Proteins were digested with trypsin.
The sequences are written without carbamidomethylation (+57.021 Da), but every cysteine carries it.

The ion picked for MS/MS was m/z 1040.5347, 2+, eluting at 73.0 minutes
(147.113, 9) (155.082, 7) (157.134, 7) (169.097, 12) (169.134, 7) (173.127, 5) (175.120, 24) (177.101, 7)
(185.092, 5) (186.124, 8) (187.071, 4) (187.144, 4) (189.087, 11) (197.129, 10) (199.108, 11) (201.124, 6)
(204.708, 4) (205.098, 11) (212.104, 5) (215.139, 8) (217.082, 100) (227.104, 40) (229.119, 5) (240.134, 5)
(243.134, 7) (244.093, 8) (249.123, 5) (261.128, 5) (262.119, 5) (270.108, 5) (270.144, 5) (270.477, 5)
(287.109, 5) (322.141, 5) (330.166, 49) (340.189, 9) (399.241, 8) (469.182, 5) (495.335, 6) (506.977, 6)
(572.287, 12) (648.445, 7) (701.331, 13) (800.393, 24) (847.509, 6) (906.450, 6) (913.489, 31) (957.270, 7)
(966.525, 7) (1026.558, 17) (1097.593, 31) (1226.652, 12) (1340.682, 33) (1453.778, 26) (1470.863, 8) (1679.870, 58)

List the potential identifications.
SELAPEINEALIVEFYSR - 0.99

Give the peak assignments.
internal AP (169.10); y1 (175.12); a2 (189.09); internal PE-28 (199.11); internal VE-28 (201.12); internal EL-28 (215.14); b2 (217.08); internal PE (227.10); internal VE (229.12); internal EL (243.13); internal NE (244.09); b3 (330.17); internal PEI (340.19); y4 (572.29); y5 (701.33); y6 (800.39); y7 (913.49); y8 (1026.56); y9 (1097.59); y10 (1226.65); y11 (1340.68); y12 (1453.78); y14 (1679.87)

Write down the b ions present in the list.
b2 and b3.

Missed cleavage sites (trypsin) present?
None were missed.